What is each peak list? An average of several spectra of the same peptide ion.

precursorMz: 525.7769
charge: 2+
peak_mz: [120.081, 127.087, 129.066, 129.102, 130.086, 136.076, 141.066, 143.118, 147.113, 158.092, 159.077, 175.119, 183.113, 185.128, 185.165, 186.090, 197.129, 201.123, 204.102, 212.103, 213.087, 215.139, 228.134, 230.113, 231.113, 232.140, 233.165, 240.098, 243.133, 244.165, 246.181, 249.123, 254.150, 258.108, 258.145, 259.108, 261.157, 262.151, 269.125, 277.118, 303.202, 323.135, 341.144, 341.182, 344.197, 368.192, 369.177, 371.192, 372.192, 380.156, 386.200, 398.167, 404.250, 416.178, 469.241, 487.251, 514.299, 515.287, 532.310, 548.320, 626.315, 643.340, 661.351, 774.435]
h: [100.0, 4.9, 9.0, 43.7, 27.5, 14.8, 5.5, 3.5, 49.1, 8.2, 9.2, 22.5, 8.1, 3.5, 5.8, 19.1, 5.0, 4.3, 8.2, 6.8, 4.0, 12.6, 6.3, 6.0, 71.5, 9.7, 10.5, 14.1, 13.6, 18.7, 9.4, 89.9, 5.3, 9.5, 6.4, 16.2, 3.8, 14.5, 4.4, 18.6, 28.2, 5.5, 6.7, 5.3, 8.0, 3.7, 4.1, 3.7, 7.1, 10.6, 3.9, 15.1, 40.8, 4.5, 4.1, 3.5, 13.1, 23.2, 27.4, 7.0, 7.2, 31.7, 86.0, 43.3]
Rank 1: EFIEQTGVK - 99%
Modifications: none
Elemental formula: C47H75N11O16
From protein: L(+)-tartrate dehydratase subunit beta (ttdB, P0AC35)
Location: 89-97
Species: Escherichia coli
Identified fragments: 120.081: immonium F | 249.123: a2 | 661.351: y6 | 147.113: y1 | 129.102: y1-18 | 774.435: y7 | 404.250: y4 | 643.340: y6-18 | 303.202: y3 | 130.086: y1-17 | 532.310: y5 | 515.287: y5-17 | 277.118: b2 | 259.108: b2-18 | 240.098: int. EQ-18 | 243.133: int. IE | 514.299: y5-18 | 215.139: int. IE-28 | 233.165: int. FI-28 | 258.108: int. EQ | 246.181: y2 | 159.077: int. TG | 372.192: b3-18 | 212.103: int. QT-18 | 258.145: y5-17^2+ | 230.113: int. QT | 141.066: int. TG-18 | 416.178: int. EQTG | 386.200: int. QTGV | 261.157: int. FI | 371.192: int. IEQ

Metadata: Organism(s): Escherichia coli. Fragmentation type: HCD.